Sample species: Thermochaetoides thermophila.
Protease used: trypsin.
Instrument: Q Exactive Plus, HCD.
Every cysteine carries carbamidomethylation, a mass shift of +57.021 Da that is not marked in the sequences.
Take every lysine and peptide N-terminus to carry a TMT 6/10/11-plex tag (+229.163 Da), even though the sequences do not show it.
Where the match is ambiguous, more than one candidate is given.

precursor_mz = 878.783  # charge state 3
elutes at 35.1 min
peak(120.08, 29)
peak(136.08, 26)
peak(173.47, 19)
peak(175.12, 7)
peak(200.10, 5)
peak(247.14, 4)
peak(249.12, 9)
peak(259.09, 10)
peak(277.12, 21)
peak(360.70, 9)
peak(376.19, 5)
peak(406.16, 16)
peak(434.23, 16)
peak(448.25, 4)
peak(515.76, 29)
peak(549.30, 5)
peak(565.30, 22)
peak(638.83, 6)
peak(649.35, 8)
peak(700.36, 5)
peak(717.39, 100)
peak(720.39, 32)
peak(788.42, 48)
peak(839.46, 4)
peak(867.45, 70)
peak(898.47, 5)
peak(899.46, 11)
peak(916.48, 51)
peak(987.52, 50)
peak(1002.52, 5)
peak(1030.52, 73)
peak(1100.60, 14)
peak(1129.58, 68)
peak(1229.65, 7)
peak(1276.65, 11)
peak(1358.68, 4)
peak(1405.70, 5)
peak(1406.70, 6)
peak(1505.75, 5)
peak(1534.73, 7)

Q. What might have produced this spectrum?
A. YQQAFYVFEELAQAPATSSVR
Chance of being right: 99%
Close rivals: none

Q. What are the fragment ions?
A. 120.08: imm(F) | 136.08: imm(Y) | 175.12: y1 | 200.10: internal QA | 247.14: internal VF | 249.12: internal FE-CO | 259.09: internal EE | 277.12: internal FE | 376.19: internal VFE | 406.16: internal FEE | 448.25: y4 | 549.30: y5 | 649.35: b3 | 700.36: y7-NH3 | 717.39: y7 | 720.39: b4 | 788.42: y8 | 839.46: a5 | 867.45: b5 | 898.47: y9-H2O | 899.46: y9-NH3 | 916.48: y9 | 987.52: y10 | 1002.52: a6 | 1030.52: b6 | 1100.60: y11 | 1129.58: b7 | 1229.65: y12 | 1276.65: b8 | 1358.68: y13 | 1405.70: b9 | 1406.70: b9 M+1 | 1505.75: y14 | 1534.73: b10

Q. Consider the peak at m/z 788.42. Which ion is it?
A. The signal at m/z 788.42 is annotated y8: the last 8 residues (APATSSVR), charge 1+.

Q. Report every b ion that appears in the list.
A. b3, b4, b5, b6, b7, b8, b9 and b10.

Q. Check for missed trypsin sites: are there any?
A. No missed cleavages.

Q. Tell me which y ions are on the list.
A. y1, y4, y5, y7, y8, y9, y10, y11, y12, y13 and y14.